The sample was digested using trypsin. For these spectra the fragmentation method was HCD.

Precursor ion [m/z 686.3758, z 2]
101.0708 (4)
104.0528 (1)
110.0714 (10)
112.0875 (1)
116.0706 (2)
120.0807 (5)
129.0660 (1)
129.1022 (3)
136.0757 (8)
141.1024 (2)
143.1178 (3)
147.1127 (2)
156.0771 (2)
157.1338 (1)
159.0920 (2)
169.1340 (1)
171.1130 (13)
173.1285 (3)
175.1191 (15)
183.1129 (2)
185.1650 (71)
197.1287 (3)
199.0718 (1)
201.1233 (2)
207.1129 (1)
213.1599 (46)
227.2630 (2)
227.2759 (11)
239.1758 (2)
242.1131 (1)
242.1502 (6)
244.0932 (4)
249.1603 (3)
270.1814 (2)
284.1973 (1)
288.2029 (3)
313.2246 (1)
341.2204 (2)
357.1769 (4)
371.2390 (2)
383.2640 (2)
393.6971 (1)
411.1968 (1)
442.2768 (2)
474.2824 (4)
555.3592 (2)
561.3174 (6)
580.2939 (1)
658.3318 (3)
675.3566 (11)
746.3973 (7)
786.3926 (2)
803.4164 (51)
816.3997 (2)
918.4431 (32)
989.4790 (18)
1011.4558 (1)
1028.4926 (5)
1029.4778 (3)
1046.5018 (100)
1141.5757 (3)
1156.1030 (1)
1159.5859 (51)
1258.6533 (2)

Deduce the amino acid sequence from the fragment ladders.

The neutral mass calculated from the precursor m/z 686.3758 and charge 2+ is 1370.737 Da.

From the C-terminus, the y series, with water plus one proton (19.018) as its origin:
y1 175.1191: +156.1013 = R
y2 288.2029: +113.0838 = L/I
y3 474.2824: +186.0795 = W
y4 561.3174: +87.0350 = S
y5 675.3566: +114.0392 = N
y6 746.3973: +71.0407 = A
y7 803.4164: +57.0191 = G
y8 918.4431: +115.0267 = D
y9 989.4790: +71.0359 = A
y10 1046.5018: +57.0228 = G
y11 1159.5859: +113.0841 = L/I
y12 1258.6533: +99.0674 = V
Last y -> MH+ (whole peptide): 113.09 = L/I

b ladder, read from the N-terminal end, beginning with a proton (1.007):
b2 213.1599: +212.1526 = possibly L/I + V (order not shown)
b4 383.2640: +170.1041 = possibly A + V, or G + L/I (order not shown)

The peptide assignment is LVIGADGANSWLR, for which the calculated mass is 1370.731 Da. Note that the steps do not separate L from I.

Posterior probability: 99%
Fragment annotation:
101.0708,internal-GA-CO
112.0875,imm(R-NH3)
129.0660,internal-GA
143.1178,internal-IG-CO
159.0920,imm(W)
171.1130,internal-IG
175.1191,y1
185.1650,a2
213.1599,b2
242.1502,internal-IGA
244.0932,internal-GAD
270.1814,internal-VIG
288.2029,y2
341.2204,internal-VIGA
357.1769,internal-IGAD
383.2640,b4
393.6971,y7-NH3^2
474.2824,y3
561.3174,y4
580.2939,y11^2
658.3318,y5-NH3
675.3566,y5
746.3973,y6
786.3926,y7-NH3
803.4164,y7
918.4431,y8
989.4790,y9
1028.4926,y10-H2O
1029.4778,y10-NH3
1046.5018,y10
1141.5757,y11-H2O
1159.5859,y11
1258.6533,y12